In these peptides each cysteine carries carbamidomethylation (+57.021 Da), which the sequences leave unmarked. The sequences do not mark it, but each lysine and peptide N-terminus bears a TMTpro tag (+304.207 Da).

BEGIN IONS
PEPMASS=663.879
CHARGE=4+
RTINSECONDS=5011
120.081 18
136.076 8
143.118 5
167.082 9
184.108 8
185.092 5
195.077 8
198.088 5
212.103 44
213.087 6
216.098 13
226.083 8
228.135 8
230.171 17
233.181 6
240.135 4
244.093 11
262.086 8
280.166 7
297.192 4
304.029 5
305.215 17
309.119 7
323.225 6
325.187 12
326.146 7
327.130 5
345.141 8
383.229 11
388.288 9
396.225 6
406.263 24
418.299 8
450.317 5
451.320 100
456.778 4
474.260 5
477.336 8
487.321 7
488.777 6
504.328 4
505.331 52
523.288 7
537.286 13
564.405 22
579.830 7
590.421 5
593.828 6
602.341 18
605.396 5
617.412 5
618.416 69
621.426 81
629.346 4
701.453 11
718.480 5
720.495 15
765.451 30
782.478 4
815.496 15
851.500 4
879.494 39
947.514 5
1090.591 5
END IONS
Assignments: 451.320 y1, 564.405 y2, 621.426 y3, 720.495 y4, 406.263 b1, 505.331 b2, 618.416 b3, 765.451 b4, 879.494 b5, 1090.591 b7, 487.321 b2-18, 701.453 b4-64, 815.496 b5-64, 477.336 a2, 590.421 a3, 851.500 a5, 184.108 int(NP-28), 198.088 int(TN-18), 212.103 int(NP), 216.098 int(TN), 226.083 int(NE-18), 228.135 int(NI), 244.093 int(NE), 262.086 int(M(+15.99)N), 325.187 int(PNI), 326.146 int(NPN), 327.130 int(TNE-18), 345.141 int(TNE), 396.225 int(PNIA), 305.215 cleaved tag
Plausible peptides:
- TVLM(+15.99)NPNIASVQTNEVGLK | 0.99
Elemental formula: C103[13C]14H200N26[15N]4O36S
Calculated mass: 2651.4813 Da
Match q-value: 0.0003
Species: Rattus norvegicus
Precursor neutral mass: 2651.487 Da
Residues the ladder does not order: P6-N7, I8-E15

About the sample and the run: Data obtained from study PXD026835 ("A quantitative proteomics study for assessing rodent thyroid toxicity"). Sample organism: Rattus norvegicus. Digestion protease: trypsin. Acquired on Q Exactive HF with HCD.